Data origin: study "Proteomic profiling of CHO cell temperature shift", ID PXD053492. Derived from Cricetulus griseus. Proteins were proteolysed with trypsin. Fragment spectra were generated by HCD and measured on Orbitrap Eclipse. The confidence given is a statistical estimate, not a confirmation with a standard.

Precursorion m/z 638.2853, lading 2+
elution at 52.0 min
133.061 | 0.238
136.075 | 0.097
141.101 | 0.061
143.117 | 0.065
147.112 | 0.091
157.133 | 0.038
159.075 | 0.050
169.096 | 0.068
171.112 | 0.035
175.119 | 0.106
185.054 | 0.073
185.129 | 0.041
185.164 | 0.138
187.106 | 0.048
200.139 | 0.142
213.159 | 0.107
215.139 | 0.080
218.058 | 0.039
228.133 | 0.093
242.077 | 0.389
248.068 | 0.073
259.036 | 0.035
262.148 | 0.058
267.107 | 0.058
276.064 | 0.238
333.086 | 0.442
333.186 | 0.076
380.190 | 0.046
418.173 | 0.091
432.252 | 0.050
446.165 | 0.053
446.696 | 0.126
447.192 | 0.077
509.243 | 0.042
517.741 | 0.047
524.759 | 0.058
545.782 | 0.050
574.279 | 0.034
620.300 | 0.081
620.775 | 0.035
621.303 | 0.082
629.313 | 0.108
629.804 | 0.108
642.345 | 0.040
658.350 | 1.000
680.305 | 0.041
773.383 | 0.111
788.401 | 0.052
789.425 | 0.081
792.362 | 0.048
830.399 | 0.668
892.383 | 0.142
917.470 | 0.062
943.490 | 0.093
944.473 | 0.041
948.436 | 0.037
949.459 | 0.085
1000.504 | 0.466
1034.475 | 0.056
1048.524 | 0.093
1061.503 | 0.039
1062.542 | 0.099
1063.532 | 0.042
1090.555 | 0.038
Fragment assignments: int(GL-CO) = 143.117, int(AS) = 159.075, int(GL) = 171.112, y1 = 175.119, int(C(cam)G) = 218.058, int(GLG) = 228.133, a2 = 248.068, y2 = 262.148, b2 = 276.064, b3 = 333.086, y3 = 333.186, a4 = 418.173, y4 = 432.252, b4 = 446.165, y6 = 658.350, y7 = 773.383, y8 = 830.399, y9 = 943.490, y10 = 1000.504
Proposed peptide: DC(cam)GLGDPEVASR
Confidence: almost certain, 99%
Alternative assignments: -
Modifications: carbamidomethylation on C2 | Calculated mass: 1274.5561 Da | Mass error: -0.1 ppm | Share of listed intensity explained: 51% | Neutral mass: 1274.556 Da